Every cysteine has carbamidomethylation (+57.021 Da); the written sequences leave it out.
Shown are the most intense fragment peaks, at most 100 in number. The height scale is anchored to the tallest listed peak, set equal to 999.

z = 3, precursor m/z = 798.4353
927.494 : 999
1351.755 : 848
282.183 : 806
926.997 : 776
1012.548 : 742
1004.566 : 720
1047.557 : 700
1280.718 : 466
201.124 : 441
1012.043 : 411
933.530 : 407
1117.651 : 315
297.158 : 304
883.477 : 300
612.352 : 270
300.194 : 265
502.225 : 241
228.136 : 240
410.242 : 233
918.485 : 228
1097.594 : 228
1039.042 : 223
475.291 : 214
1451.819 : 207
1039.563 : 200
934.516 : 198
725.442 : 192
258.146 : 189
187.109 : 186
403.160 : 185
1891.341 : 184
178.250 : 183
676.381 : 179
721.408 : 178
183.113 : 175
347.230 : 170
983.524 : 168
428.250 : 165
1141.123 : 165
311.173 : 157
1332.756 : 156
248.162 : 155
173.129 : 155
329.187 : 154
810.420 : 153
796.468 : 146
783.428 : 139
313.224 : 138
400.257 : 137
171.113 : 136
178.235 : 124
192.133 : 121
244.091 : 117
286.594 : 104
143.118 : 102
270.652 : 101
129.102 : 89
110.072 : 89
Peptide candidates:
* ISVAGISSNNVAYLAHALHQVTK (prob. 99%)
Chemical formula: C106H173N31O32
Mass error: -0.9 ppm
Matched intensity: 77%
Backbone bonds with an ion: 17 of 22
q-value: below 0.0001
Source protein: Aspartate aminotransferase (got-2.2, Q17994)
Observed mass: 2392.284 Da
Order not shown by the fragments: I1-S2, S8-V11, T22-K23
Peaks accounted for:
ion	m/z
immonium H	110.072
y1-H2O	129.102
internal-VA-CO	143.118
internal-VA	171.113
a2	173.129
b2-H2O	183.113
internal-SV	187.109
b2	201.124
internal-QV	228.136
y2	248.162
internal-SVA	258.146
b3-H2O	282.183
b3	300.194
y3	347.230
a5	400.257
internal-SSNN	403.160
b5-H2O	410.242
b5	428.250
y4	475.291
y5	612.352
y12 2+	676.381
y6	725.442
y7	796.468
y16 2+	883.477
y17-NH3 2+	918.485
y17 2+	926.997
y17 2+ isotope	927.494
y8	933.530
y18 2+	983.524
y9	1004.566
y19 2+	1012.043
y19 2+ isotope	1012.548
y20-NH3 2+	1039.042
y20 2+	1047.557
y10	1117.651
y11	1280.718
y12	1351.755

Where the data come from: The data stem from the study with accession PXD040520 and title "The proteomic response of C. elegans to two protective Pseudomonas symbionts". Sample from Caenorhabditis elegans. Sample conditions: material: whole body; genotype: wild type; treatment: Pseudomonas lurida MYb11; time: 12 h post L4 (young adult); medium: peptone-free medium plates. The digestion used trypsin. These are HCD spectra acquired on Orbitrap Fusion Lumos.